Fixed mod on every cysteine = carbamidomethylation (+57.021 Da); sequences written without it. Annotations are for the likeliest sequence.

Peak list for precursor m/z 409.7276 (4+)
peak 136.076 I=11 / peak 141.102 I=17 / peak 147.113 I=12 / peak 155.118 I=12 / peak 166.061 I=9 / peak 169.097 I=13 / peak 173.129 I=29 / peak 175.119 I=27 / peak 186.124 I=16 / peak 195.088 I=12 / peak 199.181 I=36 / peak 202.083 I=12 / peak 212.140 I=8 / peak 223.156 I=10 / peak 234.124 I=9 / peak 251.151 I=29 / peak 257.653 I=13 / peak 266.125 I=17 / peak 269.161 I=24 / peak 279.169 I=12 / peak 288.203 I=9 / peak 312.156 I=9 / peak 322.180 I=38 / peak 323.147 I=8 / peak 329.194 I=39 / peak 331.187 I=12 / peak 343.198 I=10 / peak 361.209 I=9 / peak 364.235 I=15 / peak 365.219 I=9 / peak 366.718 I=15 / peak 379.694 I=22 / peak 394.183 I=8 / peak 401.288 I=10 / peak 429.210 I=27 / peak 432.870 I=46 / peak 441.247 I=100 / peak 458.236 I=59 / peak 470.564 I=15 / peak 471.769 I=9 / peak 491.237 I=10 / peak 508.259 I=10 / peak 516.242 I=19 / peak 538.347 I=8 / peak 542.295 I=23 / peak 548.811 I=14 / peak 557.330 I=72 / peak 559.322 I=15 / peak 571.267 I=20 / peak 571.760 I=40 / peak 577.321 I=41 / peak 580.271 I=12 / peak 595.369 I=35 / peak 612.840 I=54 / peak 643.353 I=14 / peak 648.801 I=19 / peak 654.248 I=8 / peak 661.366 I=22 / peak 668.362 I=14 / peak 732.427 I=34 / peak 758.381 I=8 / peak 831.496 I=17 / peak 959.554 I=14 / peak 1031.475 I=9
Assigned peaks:
ion	m/z
y1+	175.119
b3+	202.083
AGH internal	266.125
y2+	288.203
GHQ internal	323.147
HIL internal	364.235
y6++	366.718
AGHQ internal	394.183
y3+	401.288
y12+++	441.247
y8-NH3++	471.769
PAGHQ internal	491.237
y4+	538.347
y9++	548.811
y10++	577.321
y5+	595.369
y11++	612.840
y12++	661.366
y6+	732.427
y7+	831.496
y8+	959.554
Rank 1: GGSLPAGHQVHGHILR
Assignment confidence: 0.99
Molecular formula: C71H114N26O19
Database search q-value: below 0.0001
Looks chimeric with: LLLHQGTDDGKEGPR [z=4] - y3+ 329.194, y4+ 458.236, y6+ 643.353, y7+ 758.381, y10+ 1031.475

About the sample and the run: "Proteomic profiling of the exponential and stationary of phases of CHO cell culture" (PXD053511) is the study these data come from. Taxon: Cricetulus griseus. Sample details: strain: CHO-K1GS (non-antibody producing); material: cell pellet; medium: CD FortiCHO with 4 mM L-glutamine; treatment: cycloheximide before harvest; dose: 100 µg/ml for 5 min; time: 96 h (exponential phase). The digestion used trypsin. Instrument = Orbitrap Eclipse; fragmentation = HCD.